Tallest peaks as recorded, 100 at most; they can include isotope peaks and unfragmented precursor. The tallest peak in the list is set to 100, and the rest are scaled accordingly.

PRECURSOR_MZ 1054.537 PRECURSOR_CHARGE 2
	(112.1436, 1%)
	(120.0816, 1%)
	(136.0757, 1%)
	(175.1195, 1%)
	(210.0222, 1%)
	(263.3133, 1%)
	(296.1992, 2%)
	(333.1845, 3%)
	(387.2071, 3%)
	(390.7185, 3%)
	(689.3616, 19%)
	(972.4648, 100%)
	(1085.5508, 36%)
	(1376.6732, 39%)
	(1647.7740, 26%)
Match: VTIFGDVYQLPADLQDSAR (confidence 90%)
Chemical formula: C94H146N24O31
Theoretical neutral mass: 2107.0586 Da
Explained intensity: 97%
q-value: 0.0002
Species: Chlamydomonas reinhardtii
Observed mass: 2107.059 Da
Order not fixed by the main ion series: V1-F4, G5-V7, Y8-Q9, P11-D13, L14-D16, S17-A18
Matched peaks: 175.1195 is y(1), 333.1845 is y(3), 689.3616 is y(6), 972.4648 is y(9), 1085.5508 is y(10), 1376.6732 is y(12), 1647.7740 is y(15), 296.1992 is b(3)-H2O, 120.0816 is imm F, 136.0757 is imm Y

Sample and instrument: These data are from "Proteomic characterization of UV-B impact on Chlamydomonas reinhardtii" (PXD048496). The material is from Chlamydomonas reinhardtii. Sample details: material: cells, membrane-enriched pellet; treatment: UV-B; time: 16 h; medium: High Salt Medium. Protein cleavage by trypsin. The measurements were made on Q Exactive HF.